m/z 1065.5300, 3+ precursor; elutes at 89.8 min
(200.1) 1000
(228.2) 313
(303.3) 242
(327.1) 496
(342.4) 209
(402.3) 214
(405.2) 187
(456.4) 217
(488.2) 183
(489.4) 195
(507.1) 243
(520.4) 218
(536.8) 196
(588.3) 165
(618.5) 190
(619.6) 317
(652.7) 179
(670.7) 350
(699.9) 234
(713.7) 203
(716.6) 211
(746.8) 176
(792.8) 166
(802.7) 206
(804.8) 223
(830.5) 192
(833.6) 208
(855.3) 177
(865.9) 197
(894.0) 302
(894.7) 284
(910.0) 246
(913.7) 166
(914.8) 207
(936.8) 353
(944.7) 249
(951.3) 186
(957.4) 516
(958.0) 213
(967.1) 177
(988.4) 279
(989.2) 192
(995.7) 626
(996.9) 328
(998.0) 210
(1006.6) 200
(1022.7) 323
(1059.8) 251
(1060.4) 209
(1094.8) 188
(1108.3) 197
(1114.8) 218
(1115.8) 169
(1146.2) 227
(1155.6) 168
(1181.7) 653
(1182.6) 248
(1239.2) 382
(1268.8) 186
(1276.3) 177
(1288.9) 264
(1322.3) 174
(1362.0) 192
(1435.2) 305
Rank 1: NLVEYVDTELSNLTGDGRQDAKPTAGFQR
How sure: 99%
Other candidates: none
PTMs: none; Elemental formula: C136H216N40O49; Mass error: +1.3 ppm; Explained intensity: 36%; Cleavages seen: 11 of 28; Precursor neutral mass: 3193.568 Da; Residues whose order the peaks leave open: N1-L2, T8-T14, G15-D16, G17-R18, Q19-A21, K22-F27, Q28-R29
Fragment matches: 200.1 is a(2)+; 228.2 is b(2)+; 303.3 is y(2)+; 327.1 is b(3)+; 456.4 is b(4)+; 489.4 is y(4)-H2O+; 619.6 is b(5)+; 716.6 is y(13)++; 802.7 is y(15)++; 833.6 is b(7)+; 910.0 is y(17)++ or b(26)-H2O+++; 989.2 is b(18)++; 1059.8 is parent-H2O+++; 1146.2 is b(21)++; 1181.7 is y(22)++; 1239.2 is y(23)++; 1288.9 is y(24)++; 1435.2 is y(26)++

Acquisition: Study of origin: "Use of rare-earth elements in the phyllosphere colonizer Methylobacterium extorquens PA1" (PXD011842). The sample was sourced from Methylorubrum extorquens PA1. The sample: strain: PA1; material: bacterial cells. Proteins were digested with trypsin. Acquisition details: instrument Orbitrap Fusion, fragmentation HCD. Expect fragment mass errors of up to 0.5 m/z.